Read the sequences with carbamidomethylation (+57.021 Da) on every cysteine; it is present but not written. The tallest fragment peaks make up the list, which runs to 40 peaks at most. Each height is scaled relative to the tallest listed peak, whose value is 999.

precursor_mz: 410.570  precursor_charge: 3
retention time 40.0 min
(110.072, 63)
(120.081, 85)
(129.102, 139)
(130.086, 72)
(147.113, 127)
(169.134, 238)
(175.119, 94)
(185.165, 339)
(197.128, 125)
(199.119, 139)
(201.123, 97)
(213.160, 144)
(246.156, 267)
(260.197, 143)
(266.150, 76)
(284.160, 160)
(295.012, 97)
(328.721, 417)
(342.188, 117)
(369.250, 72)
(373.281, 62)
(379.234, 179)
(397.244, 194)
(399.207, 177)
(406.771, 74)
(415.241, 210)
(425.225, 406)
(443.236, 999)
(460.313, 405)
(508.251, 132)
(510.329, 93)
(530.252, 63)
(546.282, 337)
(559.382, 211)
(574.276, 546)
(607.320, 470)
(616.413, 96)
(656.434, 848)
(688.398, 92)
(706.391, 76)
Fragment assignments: 129.102 = y1-H2O+ | 130.086 = y1-NH3+ | 147.113 = y1+ | 169.134 = int PV-CO | 197.128 = int PV | 201.123 = int SL | 260.197 = y2+ | 266.150 = int PVS-H2O | 284.160 = int PVS | 328.721 = y6++ | 342.188 = b3+ | 373.281 = y3+ | 397.244 = int PVSL | 415.241 = a4+ | 425.225 = b4-H2O+ | 443.236 = b4+ | 460.313 = y4+ | 510.329 = int PVSLL | 546.282 = a5+ | 559.382 = y5+ | 574.276 = b5+ | 656.434 = y6+
Peptide call: RQGTMPVSLLK
Estimated confidence: 90%
Modifications: none; Chemical formula: C53H96N16O15S; Monoisotopic mass: 1228.6962 Da; Share of listed intensity explained: 69%; From protein: Nucleoporin Nup43 (NUP43, Q8NFH3); Precursor neutral mass: 1228.688 Da; Order not fixed by the main ion series: R1-G3

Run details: The sample comes from Homo sapiens. Peptides were fragmented with HCD.